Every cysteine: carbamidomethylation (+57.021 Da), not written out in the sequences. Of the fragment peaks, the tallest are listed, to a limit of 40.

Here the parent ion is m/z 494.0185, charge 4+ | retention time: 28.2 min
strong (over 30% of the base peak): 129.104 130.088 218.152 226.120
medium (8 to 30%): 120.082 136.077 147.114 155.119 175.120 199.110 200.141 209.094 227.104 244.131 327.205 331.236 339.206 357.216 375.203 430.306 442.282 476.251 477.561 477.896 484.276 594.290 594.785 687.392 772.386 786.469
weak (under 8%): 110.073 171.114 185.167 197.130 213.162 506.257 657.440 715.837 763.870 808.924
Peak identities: 129.104 y1-H2O; 218.152 y2; 226.120 b2-H2O; 130.088 y1-NH3; 147.114 y1; 430.306 y4; 331.236 y3; 136.077 Y immonium; 200.141 y2-H2O; 244.131 b2; 227.104 b2-NH3; 594.290 b10²⁺; 339.206 b3-H2O; 477.896 b12³⁺ 13C; 327.205 internal-NIV; 772.386 b13²⁺; 477.561 b12³⁺; 199.110 b4-NH3²⁺; 357.216 b3; 808.924 y14²⁺; 657.440 y6; 185.167 internal-IV-CO; 171.114 internal-LG; 763.870 b13-NH3²⁺; 213.162 internal-IV; 715.837 b12²⁺; 110.073 H immonium
ID: DKLGETYKDHENIVIAK (99%)
Modifications: none; Chemical formula: C87H141N23O29; Theoretical neutral mass: 1972.0266 Da; Explained intensity: 77%; Backbone bonds with an ion: 9 of 16; Species: Homo sapiens

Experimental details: Sample organism: Homo sapiens. These are HCD spectra.